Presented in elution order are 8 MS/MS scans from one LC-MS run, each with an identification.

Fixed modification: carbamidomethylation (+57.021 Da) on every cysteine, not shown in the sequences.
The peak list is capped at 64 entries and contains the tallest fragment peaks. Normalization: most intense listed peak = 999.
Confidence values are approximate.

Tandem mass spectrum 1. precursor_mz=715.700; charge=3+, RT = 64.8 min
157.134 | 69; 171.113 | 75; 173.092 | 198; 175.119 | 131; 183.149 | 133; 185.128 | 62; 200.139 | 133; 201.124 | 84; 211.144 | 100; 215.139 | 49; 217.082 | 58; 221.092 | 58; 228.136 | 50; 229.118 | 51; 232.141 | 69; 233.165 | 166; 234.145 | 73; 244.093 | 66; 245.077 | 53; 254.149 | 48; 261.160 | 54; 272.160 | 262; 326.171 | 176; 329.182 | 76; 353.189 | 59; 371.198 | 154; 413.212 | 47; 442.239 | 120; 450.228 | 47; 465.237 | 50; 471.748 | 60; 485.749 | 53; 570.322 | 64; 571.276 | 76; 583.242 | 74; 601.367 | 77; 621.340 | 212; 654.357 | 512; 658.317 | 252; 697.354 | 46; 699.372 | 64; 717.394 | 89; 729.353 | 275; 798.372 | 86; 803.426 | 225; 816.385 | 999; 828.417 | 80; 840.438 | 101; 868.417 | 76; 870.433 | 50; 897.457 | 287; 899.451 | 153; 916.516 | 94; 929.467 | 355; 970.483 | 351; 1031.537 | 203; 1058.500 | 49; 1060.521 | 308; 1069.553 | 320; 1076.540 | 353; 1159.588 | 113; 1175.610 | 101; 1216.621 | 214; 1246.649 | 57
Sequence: AKEAGLEEAAVFISASEAHSK
Estimated probability: 99%
Modified residues: none
Explained intensity: 58%
Protein: Hydroxymethylglutaryl-CoA lyase (MXAN_3753, Q1D5Y8)
Organism: Myxococcus xanthus
Precursor neutral mass: 2144.078 Da
Assigned peaks: 234.15 is y2+; 371.20 is y3+; 442.24 is y4+; 571.28 is y5+; 658.32 is y6+; 729.35 is y7+; 816.39 is y8+; 929.47 is y9+; 465.24 is y9++; 1076.54 is y10+; 1175.61 is y11+; 1246.65 is y12+; 200.14 is b2+; 329.18 is b3+; 570.32 is b6+; 699.37 is b7+; 828.42 is b8+; 899.45 is b9+; 450.23 is b9++; 970.48 is b10+; 485.75 is b10++; 1069.55 is b11+; 1216.62 is b12+; 353.19 is y3-H2O+; 798.37 is y8-H2O+; 171.11 is int(GL); 201.12 is int(IS); 217.08 is int(SE); 233.17 is int(FI-CO); 254.15 is int(ISA-H2O); 261.16 is int(FI); 272.16 is int(ISA)

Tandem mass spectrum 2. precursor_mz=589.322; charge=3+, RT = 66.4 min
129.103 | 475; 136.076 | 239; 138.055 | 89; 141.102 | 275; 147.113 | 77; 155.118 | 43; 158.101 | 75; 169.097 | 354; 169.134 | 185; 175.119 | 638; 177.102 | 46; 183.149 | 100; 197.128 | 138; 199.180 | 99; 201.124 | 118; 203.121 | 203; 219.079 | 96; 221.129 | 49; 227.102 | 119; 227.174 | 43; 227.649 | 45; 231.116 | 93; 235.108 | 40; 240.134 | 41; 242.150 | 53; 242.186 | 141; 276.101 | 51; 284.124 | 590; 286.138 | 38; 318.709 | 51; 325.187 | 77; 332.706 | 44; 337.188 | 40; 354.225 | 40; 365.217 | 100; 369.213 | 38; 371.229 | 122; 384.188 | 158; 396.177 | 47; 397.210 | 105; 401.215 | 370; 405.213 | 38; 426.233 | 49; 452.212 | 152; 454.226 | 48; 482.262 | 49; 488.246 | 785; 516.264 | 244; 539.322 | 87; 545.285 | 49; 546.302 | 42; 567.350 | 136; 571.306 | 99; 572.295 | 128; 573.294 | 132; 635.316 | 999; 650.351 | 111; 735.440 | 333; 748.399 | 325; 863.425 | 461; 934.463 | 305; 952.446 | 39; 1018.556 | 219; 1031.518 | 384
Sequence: LKEPVPAPADLFSPER
Estimated probability: 99%
Modified residues: none
Explained intensity: 71%
Protein: Transglycosylase SLT domain protein (MXAN_4034, Q1D560)
Organism: Myxococcus xanthus
Precursor neutral mass: 1764.944 Da
Assigned peaks: 175.12 is y1+; 401.22 is y3+; 488.25 is y4+; 635.32 is y5+; 748.40 is y6+; 863.43 is y7+; 934.46 is y8+; 1031.52 is y9+; 516.26 is y9++; 242.19 is b2+; 371.23 is b3+; 567.35 is b5+; 332.71 is b6++; 735.44 is b7+; 1018.56 is b10+; 384.19 is y3-NH3+; 141.10 is int(PA-CO); 169.10 is int(PA); 169.13 is int(PV-CO); 197.13 is int(PV); 227.10 is int(EP); 235.11 is int(FS); 240.13 is int(APA); 284.12 is int(PAD); 337.19 is int(PAPA); 365.22 is int(PVPA); 397.21 is int(PADL); 452.21 is int(PAPAD)

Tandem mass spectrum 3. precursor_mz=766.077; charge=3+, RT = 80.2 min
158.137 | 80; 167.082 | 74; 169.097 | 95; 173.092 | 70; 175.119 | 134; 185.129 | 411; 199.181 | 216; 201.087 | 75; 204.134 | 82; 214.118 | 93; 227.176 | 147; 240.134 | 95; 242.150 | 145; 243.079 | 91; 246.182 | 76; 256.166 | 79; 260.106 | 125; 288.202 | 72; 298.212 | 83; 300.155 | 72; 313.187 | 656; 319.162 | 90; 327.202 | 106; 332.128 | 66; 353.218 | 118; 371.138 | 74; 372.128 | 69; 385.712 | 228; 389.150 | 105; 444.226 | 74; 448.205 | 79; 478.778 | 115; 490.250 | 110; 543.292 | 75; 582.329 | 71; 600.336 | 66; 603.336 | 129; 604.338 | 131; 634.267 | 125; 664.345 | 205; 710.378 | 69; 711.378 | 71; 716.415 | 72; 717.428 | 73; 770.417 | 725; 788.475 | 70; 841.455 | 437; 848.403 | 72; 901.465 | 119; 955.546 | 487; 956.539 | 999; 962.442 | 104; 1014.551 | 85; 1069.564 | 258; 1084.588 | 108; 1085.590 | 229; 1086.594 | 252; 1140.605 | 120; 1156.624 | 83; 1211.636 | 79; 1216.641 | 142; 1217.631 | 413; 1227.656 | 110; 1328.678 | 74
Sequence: LKDTAAETALAAALDAPQQELR
Estimated probability: 90%
Modified residues: none
Explained intensity: 34%
Protein: WD domain G-beta repeat/PBS lyase HEAT-like repeat protein (MXAN_0142, Q1DFZ8)
Organism: Myxococcus xanthus
Precursor neutral mass: 2295.209 Da
Assigned peaks: 175.12 is y1+; 288.20 is y2+; 770.42 is y6+; 385.71 is y6++; 841.46 is y7+; 1069.56 is y9+; 1140.61 is y10+; 1211.64 is y11+; 600.34 is b6+; 901.47 is b9+; 1014.55 is b10+; 1085.59 is b11+; 543.29 is b11++; 1156.62 is b12+; 1227.66 is b13+; 582.33 is b6-H2O+; 214.12 is int(AAA); 256.17 is int(ALA); 300.16 is int(ALD); 327.20 is int(ALAA); 1086.59 is b11+ iso1

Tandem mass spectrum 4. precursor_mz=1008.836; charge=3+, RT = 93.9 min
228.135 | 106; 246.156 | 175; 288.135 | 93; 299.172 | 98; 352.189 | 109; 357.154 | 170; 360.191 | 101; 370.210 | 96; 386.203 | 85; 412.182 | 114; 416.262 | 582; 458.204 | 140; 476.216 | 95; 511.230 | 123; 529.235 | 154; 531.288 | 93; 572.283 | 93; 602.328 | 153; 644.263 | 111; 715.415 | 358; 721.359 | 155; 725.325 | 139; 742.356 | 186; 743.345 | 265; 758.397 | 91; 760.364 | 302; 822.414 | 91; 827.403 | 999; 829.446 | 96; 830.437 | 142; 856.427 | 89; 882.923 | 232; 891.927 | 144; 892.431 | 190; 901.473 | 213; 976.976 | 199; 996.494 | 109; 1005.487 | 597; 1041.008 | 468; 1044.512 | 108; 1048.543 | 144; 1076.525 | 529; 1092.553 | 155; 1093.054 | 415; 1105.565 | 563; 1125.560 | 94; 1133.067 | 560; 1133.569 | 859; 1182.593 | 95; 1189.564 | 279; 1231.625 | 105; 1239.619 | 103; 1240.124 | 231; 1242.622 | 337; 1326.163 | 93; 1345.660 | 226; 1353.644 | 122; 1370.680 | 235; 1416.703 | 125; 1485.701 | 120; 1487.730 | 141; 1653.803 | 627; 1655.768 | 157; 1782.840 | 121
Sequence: STWTANVLAAGGIEPADQHGFADIADAVAR
Estimated probability: 99%
Modified residues: none
Explained intensity: 76%
Protein: Methylmalonyl-CoA mutase, beta subunit (mutA, Q1DA38)
Organism: Myxococcus xanthus
Precursor neutral mass: 3023.486 Da
Assigned peaks: 246.16 is y2+; 416.26 is y4+; 531.29 is y5+; 602.33 is y6+; 715.42 is y7+; 830.44 is y8+; 901.47 is y9+; 1048.54 is y10+; 1105.57 is y11+; 1242.62 is y12+; 1370.68 is y13+; 1485.70 is y14+; 1653.80 is y16+; 827.40 is y16++; 891.93 is y17++; 976.98 is y19++; 1005.49 is y20++; 1041.01 is y21++; 1076.53 is y22++; 1133.07 is y23++; 1182.59 is y24++; 1239.62 is y25++; 476.22 is b4+; 760.36 is b7+; 1353.64 is y13-NH3+; 882.92 is y17-H2O++; 357.15 is b3-H2O+; 458.20 is b4-H2O+; 529.24 is b5-H2O+; 644.26 is b6-NH3+; 742.36 is b7-H2O+; 856.43 is b8-NH3+; 228.14 is int(GGI); 288.14 is int(TW); 299.17 is int(AGGI); 386.20 is int(TANV); 412.18 is int(PADQ); 892.43 is y17++ iso1; 1133.57 is y23++ iso1; 1240.12 is y25++ iso1

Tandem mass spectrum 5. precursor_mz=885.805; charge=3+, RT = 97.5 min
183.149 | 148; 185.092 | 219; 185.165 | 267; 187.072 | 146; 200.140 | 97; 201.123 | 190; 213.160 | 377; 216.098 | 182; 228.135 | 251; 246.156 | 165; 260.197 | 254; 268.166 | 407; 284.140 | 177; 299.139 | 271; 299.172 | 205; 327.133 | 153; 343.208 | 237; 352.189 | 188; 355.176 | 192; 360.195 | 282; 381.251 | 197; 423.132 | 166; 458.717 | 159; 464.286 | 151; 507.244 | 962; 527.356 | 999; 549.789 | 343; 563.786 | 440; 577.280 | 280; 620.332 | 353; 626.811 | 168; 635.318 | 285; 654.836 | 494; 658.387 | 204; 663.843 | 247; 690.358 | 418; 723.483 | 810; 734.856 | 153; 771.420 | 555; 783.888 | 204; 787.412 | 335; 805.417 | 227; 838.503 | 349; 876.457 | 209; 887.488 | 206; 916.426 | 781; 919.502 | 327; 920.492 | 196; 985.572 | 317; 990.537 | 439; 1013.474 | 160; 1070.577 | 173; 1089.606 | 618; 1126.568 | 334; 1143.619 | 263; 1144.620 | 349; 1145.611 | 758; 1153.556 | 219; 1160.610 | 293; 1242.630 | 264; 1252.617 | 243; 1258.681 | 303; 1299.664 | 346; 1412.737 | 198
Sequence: IAHAHAAEDPILSALCFDPVPAVIK
Estimated probability: 99%
Modified residues: only the fixed ones
Explained intensity: 51%
Protein: Uncharacterized protein (MXAN_7065, Q1CWP5)
Organism: Myxococcus xanthus
Precursor neutral mass: 2654.393 Da
Assigned peaks: 260.20 is y2+; 527.36 is y5+; 723.48 is y7+; 838.50 is y8+; 985.57 is y9+; 1145.61 is y10+; 1258.68 is y11+; 916.43 is b9+; 458.72 is b9++; 1013.47 is b10+; 507.24 is b10++; 1126.57 is b11+; 563.79 is b11++; 620.33 is b12++; 663.84 is b13++; 919.50 is y17-NH3++; 654.84 is b13-H2O++; 690.36 is b14-H2O++; 185.17 is int(VI-CO); 201.12 is int(LS); 213.16 is int(VI); 268.17 is int(VPA); 381.25 is int(PAVI); 423.13 is int(CFD); 464.29 is int(PVPAV)
Apparently also in the isolation window: TEDLEGTQHVFMDTYAAEPWAPGLAGLPYEAR, charge 4, m/z 884.67; its peaks: 246.16 is y2+; 635.32 is y5+; 805.42 is y7+; 876.46 is y8+; 1143.62 is y11+

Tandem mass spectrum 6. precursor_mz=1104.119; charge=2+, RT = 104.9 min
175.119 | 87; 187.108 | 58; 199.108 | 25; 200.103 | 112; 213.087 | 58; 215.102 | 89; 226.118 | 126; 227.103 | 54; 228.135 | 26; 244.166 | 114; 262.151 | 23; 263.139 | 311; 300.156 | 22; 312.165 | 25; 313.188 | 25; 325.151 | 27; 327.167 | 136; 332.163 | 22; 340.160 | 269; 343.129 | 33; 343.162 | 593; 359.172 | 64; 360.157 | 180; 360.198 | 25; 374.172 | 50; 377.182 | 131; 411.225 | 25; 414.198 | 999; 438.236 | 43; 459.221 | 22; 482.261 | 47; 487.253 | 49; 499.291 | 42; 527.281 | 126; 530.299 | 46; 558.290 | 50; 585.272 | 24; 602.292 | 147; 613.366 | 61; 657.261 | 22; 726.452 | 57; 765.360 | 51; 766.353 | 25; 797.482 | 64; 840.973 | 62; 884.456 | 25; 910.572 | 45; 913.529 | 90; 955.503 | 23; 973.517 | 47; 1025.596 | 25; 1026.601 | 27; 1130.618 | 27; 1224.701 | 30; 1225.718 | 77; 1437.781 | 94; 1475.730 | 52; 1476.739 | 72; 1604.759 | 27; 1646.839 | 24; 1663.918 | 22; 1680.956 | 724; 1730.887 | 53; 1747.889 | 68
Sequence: DVQAIPTGSISLDIALGVGGVPK
Estimated probability: 99%
Modified residues: none
Explained intensity: 55%
Precursor neutral mass: 2206.223 Da
Assigned peaks: 244.17 is y2+; 613.37 is y7+; 726.45 is y8+; 797.48 is y9+; 910.57 is y10+; 1025.60 is y11+; 1225.72 is y13+; 1680.96 is y18+; 840.97 is y18++; 215.10 is b2+; 343.16 is b3+; 414.20 is b4+; 527.28 is b5+; 1663.92 is y18-NH3+; 325.15 is b3-H2O+; 187.11 is a2+; 499.29 is a5+; 199.11 is int(PT); 200.10 is int(QA); 228.14 is int(VQ); 300.16 is int(DIA); 313.19 is int(QAI); 1026.60 is y11+ iso1

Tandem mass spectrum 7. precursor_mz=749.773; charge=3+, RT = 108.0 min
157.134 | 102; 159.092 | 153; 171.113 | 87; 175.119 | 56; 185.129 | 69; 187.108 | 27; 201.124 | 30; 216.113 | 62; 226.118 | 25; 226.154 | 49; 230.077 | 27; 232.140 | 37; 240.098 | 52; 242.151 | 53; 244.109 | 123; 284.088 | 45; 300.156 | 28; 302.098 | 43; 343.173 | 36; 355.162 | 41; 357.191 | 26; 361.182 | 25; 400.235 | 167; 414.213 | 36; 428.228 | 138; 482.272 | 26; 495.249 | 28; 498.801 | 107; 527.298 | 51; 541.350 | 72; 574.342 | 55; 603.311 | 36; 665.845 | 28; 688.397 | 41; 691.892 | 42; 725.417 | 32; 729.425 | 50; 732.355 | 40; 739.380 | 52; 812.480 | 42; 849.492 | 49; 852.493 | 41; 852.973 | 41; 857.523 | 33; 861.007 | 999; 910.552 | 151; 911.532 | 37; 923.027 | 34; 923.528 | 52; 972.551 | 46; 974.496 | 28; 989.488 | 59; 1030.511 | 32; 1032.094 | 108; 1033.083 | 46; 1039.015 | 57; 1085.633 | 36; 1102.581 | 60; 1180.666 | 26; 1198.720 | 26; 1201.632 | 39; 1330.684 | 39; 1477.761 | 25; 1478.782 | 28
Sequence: ALGWVPKLTVADALRDVLGPR
Estimated probability: 90%
Modified residues: none
Explained intensity: 65%
Protein: GDP-4-dehydro-6-deoxy-D-mannose reductase (rmd, Q1D1J5)
Organism: Myxococcus xanthus
Precursor neutral mass: 2246.297 Da
Assigned peaks: 175.12 is y1+; 541.35 is y5+; 812.48 is y7+; 498.80 is y9++; 691.89 is y13++; 861.01 is y16++; 910.55 is y17++; 1032.09 is y19++; 688.40 is y19+++; 185.13 is b2+; 242.15 is b3+; 428.23 is b4+; 527.30 is b5+; 852.49 is y16-NH3++; 157.13 is a2+; 400.24 is a4+; 171.11 is int(LG); 201.12 is int(TV); 216.11 is int(GW-CO); 226.15 is int(PK); 244.11 is int(GW); 300.16 is int(DAL); 357.19 is int(LGW); 159.09 is imm. W

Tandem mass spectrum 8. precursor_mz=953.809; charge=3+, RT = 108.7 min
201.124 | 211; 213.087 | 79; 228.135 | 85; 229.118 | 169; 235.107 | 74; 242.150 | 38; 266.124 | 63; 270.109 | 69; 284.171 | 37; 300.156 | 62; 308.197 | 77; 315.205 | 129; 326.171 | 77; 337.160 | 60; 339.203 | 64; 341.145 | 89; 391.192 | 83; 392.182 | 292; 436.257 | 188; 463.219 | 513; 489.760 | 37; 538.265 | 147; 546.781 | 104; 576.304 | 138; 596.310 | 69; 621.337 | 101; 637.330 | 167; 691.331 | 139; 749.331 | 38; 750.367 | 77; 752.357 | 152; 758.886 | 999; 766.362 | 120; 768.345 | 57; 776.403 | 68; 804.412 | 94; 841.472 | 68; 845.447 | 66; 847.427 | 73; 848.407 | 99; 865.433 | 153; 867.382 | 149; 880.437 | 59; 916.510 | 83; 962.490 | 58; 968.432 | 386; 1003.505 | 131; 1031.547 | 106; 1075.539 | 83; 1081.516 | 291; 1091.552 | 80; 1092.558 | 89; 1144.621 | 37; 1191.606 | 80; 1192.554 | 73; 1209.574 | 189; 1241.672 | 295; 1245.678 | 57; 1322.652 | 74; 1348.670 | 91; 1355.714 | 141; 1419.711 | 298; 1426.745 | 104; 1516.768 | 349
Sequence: DIYAIDLQAGPDAPPLQLTDDVFSER
Estimated probability: 99%
Modified residues: none
Explained intensity: 67%
Protein: TolB protein protein (MXAN_2422, Q1D9N1)
Organism: Myxococcus xanthus
Precursor neutral mass: 2858.405 Da
Assigned peaks: 391.19 is y3+; 538.27 is y4+; 637.33 is y5+; 752.36 is y6+; 867.38 is y7+; 968.43 is y8+; 1081.52 is y9+; 1209.57 is y10+; 1322.65 is y11+; 1419.71 is y12+; 1516.77 is y13+; 758.89 is y13++; 229.12 is b2+; 392.18 is b3+; 463.22 is b4+; 576.30 is b5+; 691.33 is b6+; 804.41 is b7+; 1003.51 is b9+; 1192.55 is y10-NH3+; 750.37 is y13-NH3++; 201.12 is a2+; 213.09 is int(PD); 235.11 is int(YA); 242.15 is int(LQ); 270.11 is int(GPD); 300.16 is int(AID); 308.20 is int(PPL); 339.20 is int(PLQ); 341.15 is int(AGPD); 436.26 is int(PPLQ)

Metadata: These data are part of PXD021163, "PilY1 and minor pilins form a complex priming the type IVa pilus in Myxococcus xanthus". Species: Myxococcus xanthus DK 1622. Cells lysed in 2% SLS at 95 °C, reduced (TCEP), alkylated (iodoacetamide), acetone precipitated, trypsin digested, C18 desalted; nanoLC C18 120 min gradient on Q Exactive Plus, data-dependent MS/MS, label-free quantification (iBAQ). Sample details: strain: DK1622 derivative. Digestion of the proteins employed trypsin.